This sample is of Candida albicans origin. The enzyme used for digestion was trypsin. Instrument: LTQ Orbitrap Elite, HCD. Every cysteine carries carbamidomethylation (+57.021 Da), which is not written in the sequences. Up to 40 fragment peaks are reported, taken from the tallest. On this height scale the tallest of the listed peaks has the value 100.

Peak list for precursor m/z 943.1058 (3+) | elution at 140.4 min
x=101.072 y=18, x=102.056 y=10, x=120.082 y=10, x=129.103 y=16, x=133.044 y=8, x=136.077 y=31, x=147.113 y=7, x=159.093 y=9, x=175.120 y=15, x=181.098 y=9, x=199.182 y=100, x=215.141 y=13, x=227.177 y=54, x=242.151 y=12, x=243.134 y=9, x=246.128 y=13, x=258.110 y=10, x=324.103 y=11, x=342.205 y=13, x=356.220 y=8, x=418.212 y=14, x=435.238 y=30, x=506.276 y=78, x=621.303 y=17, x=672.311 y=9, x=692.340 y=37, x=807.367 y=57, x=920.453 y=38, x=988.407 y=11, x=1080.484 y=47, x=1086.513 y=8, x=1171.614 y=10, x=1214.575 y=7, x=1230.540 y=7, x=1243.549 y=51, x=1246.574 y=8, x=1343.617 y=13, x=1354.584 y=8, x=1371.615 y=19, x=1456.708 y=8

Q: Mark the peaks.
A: 175.120 (y1); 435.238 (y3); 506.276 (y4); 621.303 (y5); 692.340 (y6); 807.367 (y7); 920.453 (y8); 1080.484 (y9); 1243.549 (y10); 1371.615 (y11); 227.177 (b2); 356.220 (b3); 1086.513 (b9); 1214.575 (b10); 1343.617 (b11); 672.311 (b11^2+); 1456.708 (b12); 418.212 (y3-NH3); 1354.584 (y11-NH3); 199.182 (a2); 215.141 (internal LE-CO); 242.151 (internal LQ); 243.134 (internal LE); 258.110 (internal EQ); 324.103 (internal YC); 101.072 (Q immonium); 102.056 (E immonium); 133.044 (C(cam) immonium); 136.077 (Y immonium); 159.093 (W immonium)

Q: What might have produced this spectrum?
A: {"LLEN(deam)GDKWEQELQYCIDADAPYR": "90%"}

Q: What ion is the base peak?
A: The ion a2 gives the peak at m/z 199.182; it corresponds to the first 2 residues (LL), charge 1+, minus CO.

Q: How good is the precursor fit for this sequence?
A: Expected m/z 943.1008; deviation +5.3 ppm.

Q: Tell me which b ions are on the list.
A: b2, b3, b9, b10, b11 and b12.

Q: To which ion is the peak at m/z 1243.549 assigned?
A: Ion: y10. m/z: 1243.549. Corresponds to the last 10 residues (YCIDADAPYR), charge 1+.